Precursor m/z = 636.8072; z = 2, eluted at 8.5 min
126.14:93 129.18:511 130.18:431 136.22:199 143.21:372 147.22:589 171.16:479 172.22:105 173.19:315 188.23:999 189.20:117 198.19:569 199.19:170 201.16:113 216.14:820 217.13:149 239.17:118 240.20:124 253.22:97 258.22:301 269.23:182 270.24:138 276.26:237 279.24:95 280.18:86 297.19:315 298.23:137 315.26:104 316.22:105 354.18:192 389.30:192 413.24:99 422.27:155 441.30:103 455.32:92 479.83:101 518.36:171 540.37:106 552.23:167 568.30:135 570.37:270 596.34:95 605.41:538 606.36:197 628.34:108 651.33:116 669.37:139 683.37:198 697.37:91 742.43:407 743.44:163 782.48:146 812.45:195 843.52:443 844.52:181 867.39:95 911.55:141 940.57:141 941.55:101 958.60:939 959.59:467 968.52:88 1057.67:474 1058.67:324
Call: NTVDTHSELEK
Estimated confidence: high, 99%
PTMs: none; Formula: C52H85N15O22; Monoisotopic mass: 1271.5994 Da; Precursor error: +0.4 ppm; Backbone bonds with an ion: 9 of 10; Protein's organism: Apis mellifera; Measured neutral mass: 1271.600 Da
Assignments: {"y1-H2O": 129.18, "y1": 147.22, "a2": 188.23, "b2-H2O": 198.19, "b2": 216.14, "y2-H2O": 258.22, "y2": 276.26, "b3-H2O": 297.19, "b3": 315.26, "y3": 389.30, "b4-NH3": 413.24, "y7++": 422.27, "y8++": 479.83, "y4": 518.36, "y5": 605.41, "y5 isotope": 606.36, "b6-NH3": 651.33, "y6": 742.43, "y6 isotope": 743.44, "y7": 843.52, "y7 isotope": 844.52, "b8-NH3": 867.39, "y8-H2O": 940.57, "y8": 958.60, "y8 isotope": 959.59, "y9": 1057.67, "y9 isotope": 1058.67}

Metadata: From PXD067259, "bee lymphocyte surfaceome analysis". Species: Apis mellifera. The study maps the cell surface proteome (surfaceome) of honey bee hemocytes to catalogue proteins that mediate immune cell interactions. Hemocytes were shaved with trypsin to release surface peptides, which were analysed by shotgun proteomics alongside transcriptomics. Sample conditions: material: hemocytes; extract: cell-surface tryptic shaving peptides. Peptides were produced with trypsin as the protease. The mass spectrometer used was Orbitrap Exploris 240, with HCD as the fragmentation method. Fragment masses are of low resolution, good to about 0.5 m/z.